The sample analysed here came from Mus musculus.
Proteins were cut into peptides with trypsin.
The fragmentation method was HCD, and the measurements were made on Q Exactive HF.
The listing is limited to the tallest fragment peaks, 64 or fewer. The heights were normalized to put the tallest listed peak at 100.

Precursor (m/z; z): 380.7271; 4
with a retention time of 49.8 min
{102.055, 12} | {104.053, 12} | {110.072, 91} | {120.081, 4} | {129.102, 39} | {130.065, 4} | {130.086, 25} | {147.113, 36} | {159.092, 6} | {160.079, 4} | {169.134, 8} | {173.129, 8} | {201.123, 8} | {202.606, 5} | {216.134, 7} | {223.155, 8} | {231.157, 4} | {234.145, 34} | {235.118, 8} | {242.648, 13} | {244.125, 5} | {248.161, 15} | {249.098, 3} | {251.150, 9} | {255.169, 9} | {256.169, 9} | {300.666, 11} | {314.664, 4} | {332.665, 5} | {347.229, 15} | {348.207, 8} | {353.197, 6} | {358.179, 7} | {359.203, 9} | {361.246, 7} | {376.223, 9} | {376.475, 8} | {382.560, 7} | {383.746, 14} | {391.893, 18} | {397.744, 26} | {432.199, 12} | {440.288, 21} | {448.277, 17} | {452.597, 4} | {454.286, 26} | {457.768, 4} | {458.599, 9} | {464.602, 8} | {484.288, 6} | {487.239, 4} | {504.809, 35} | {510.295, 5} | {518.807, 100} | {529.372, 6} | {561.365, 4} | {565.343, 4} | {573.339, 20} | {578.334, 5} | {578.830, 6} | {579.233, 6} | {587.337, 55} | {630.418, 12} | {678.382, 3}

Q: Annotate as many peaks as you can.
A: [(147.113, "y1 +K"), (234.145, "y2 +S"), (347.229, "y3 +I"), (484.288, "y4 +H"), (242.648, "y4^2+"), (255.169, "b4^2+"), (348.207, "b5^2+ +W"), (397.744, "b6^2+ +V"), (454.286, "b7^2+ +L"), (518.807, "b8^2+ +E"), (587.337, "b9^2+ +H"), (391.893, "b9^3+"), (458.599, "b11^3+ +IS"), (129.102, "y1-H2O"), (130.086, "y1-NH3"), (216.134, "y2-H2O"), (120.081, "b2-NH3^2+"), (678.382, "b5-NH3"), (510.295, "b8-NH3^2+"), (578.334, "b9-H2O^2+"), (376.223, "parent-H2O^4+"), (376.475, "parent-NH3^4+"), (173.129, "internal-IS-CO"), (201.123, "internal-IS"), (223.155, "internal-HI-CO"), (251.150, "internal-HI"), (102.055, "imm. E"), (110.072, "imm. H"), (159.092, "imm. W")]

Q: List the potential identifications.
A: RVPRWVLEHISK (0.99)